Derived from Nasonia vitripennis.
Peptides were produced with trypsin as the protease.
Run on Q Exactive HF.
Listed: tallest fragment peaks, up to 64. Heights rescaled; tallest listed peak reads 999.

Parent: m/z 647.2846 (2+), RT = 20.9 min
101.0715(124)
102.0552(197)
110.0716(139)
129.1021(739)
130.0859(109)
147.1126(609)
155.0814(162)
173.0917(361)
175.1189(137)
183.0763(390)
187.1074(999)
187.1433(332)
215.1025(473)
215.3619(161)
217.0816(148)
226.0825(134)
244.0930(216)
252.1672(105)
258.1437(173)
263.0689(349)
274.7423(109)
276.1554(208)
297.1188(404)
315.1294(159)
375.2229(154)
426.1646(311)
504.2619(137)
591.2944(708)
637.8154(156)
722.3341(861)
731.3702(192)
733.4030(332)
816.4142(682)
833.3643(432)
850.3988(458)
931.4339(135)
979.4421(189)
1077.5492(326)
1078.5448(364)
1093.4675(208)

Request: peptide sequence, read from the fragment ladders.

Precursor m/z = 647.2846, charge = 2+, neutral mass = 1292.555 Da.

y-ion ladder, read starting at the C-terminus, from H2O plus a proton (19.018):
y1 147.1126: +128.0948 = K
y2 276.1554: +129.0428 = E
y3 375.2229: +99.0675 = V
y4 504.2619: +129.0390 = E
y5 591.2944: +87.0325 = S
y6 722.3341: +131.0397 = M
y7 850.3988: +128.0647 = Q
y8 979.4421: +129.0433 = E
y9 1093.4675: +114.0254 = N
MH+ minus the last y ion: 200.09 = a mass that would fit A + E

These steps get as far as <200.09>NEQMSEVEK, leaving the gaps open.

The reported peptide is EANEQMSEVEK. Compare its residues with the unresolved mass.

200.09 Da is EA, whose residues add up to 200.080.
Total: 1292.555 Da calculated, 1292.555 Da from the precursor.

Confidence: 99%
Explained peaks: 147.1126 [y1]; 276.1554 [y2]; 375.2229 [y3]; 504.2619 [y4]; 591.2944 [y5]; 722.3341 [y6]; 850.3988 [y7]; 979.4421 [y8]; 1093.4675 [y9]; 315.1294 [b3]; 129.1021 [y1-H2O]; 130.0859 [y1-NH3]; 258.1437 [y2-H2O]; 833.3643 [y7-NH3]; 183.0763 [b2-H2O]; 297.1188 [b3-H2O]; 426.1646 [b4-H2O]; 102.0552 [a1]; 173.0917 [a2]; 217.0816 [internal SE]; 226.0825 [internal NE-H2O]; 244.0930 [internal NE]; 101.0715 [imm(Q)]